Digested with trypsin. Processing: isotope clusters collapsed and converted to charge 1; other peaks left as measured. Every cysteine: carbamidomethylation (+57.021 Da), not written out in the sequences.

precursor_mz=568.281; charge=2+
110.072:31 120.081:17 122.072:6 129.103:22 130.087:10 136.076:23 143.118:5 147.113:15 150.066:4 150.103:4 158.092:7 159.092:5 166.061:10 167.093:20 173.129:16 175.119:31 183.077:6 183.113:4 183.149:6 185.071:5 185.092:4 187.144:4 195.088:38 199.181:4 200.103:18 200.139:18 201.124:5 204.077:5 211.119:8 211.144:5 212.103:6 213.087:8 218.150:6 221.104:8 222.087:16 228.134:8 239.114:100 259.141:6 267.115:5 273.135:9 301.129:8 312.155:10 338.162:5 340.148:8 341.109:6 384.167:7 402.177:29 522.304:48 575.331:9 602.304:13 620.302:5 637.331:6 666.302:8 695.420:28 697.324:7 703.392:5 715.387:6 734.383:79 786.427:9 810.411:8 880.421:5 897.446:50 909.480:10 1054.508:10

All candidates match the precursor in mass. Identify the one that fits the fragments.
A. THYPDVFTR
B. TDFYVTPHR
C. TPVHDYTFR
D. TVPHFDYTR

Option A, THYPDVFTR.

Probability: 99%
Matched peaks: y1+ at 175.12, y4+ at 522.30, y5+ at 637.33, y6+ at 734.38, y7+ at 897.45, b2+ at 239.11, b3+ at 402.18, y1-NH3+ at 158.09, y2-NH3+ at 259.14, y5-NH3+ at 620.30, y7-NH3+ at 880.42, b2-H2O+ at 221.10, b3-H2O+ at 384.17, a2+ at 211.12, internal PD-CO at 185.09, internal PD at 213.09, internal HY-CO at 273.14, internal HY at 301.13, internal PDV at 312.16, H immonium at 110.07, F immonium at 120.08, Y immonium at 136.08